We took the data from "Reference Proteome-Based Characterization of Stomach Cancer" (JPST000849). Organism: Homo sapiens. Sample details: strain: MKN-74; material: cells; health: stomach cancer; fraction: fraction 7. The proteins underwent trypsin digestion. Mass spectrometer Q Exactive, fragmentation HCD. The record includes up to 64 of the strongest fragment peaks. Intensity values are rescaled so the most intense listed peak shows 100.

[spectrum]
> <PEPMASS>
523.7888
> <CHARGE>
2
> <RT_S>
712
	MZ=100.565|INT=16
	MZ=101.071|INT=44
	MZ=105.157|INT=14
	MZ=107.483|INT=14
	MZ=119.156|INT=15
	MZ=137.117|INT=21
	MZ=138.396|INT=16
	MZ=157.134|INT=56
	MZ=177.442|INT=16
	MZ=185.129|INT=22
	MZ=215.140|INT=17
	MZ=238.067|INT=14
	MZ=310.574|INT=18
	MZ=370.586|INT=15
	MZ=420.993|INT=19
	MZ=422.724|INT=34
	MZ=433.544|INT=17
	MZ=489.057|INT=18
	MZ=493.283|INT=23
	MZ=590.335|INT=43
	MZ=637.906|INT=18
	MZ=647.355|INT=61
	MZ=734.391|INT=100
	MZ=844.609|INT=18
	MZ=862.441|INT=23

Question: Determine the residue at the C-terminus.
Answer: Residue: arginine (R).

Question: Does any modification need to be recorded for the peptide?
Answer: Yes. What should be reported: a heavy SILAC label on R10.

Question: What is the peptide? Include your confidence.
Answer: ALQSGPPQSR(+6.02), 99%

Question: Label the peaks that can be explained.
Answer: y4 493.283, y5 +P 590.335, y6 +G 647.355, y7 +S 734.391, y8 +Q 862.441, b2 +AL 185.129, y8-18^2 422.724, a2 157.134, imm(Q) 101.071

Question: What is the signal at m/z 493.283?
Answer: Assignment for m/z 493.283: y4, i.e. the last 4 residues (PQSR), charge 1+.

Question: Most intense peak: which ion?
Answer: That's y7 at m/z 734.391, in other words the last 7 residues (SGPPQSR), charge 1+.